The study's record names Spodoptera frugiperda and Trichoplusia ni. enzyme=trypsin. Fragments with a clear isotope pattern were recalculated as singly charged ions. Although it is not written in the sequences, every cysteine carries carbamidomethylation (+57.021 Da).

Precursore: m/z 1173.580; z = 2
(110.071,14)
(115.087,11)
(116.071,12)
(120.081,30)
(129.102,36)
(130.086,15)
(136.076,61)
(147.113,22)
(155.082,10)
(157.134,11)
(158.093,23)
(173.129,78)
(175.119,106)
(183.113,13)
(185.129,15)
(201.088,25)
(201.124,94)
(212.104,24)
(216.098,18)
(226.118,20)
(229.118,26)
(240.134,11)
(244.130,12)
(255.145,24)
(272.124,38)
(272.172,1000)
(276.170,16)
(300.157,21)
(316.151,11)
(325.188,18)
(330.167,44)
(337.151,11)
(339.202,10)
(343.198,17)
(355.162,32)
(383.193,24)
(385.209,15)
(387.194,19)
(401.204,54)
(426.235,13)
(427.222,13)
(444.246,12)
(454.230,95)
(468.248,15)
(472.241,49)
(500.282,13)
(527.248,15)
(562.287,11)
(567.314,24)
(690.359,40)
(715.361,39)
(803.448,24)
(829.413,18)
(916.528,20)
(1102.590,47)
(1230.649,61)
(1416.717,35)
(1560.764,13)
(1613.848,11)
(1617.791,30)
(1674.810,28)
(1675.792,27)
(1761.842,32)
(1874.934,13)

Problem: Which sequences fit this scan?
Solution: TVEAALSGGGSGEGAGELLW(+3.99)LDPR
P(correct): 0.90
Runners-up: nothing close

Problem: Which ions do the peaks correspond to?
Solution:
157.134,int AL-CO
158.093,y1-NH3
173.129,a2
175.119,y1
183.113,b2-H2O
185.129,int AL
201.088,int EA
201.124,b2
229.118,int VE
255.145,y2-NH3
272.124,int EAA
272.172,y2
300.157,int VEA
330.167,b3
343.198,int AALS
383.193,b4-H2O
385.209,int EAAL
401.204,b4
444.246,a5
454.230,b5-H2O
472.241,b5
500.282,y4
567.314,b6-H2O
690.359,y5
803.448,y6
916.528,y7
1102.590,y9
1230.649,y11
1416.717,y13
1560.764,y15
1617.791,y16
1674.810,y17
1761.842,y18
1874.934,y19

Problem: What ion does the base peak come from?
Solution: Ion: y2. m/z: 272.172. Corresponds to the last 2 residues (PR), charge 1+.

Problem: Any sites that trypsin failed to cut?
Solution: Count: 0.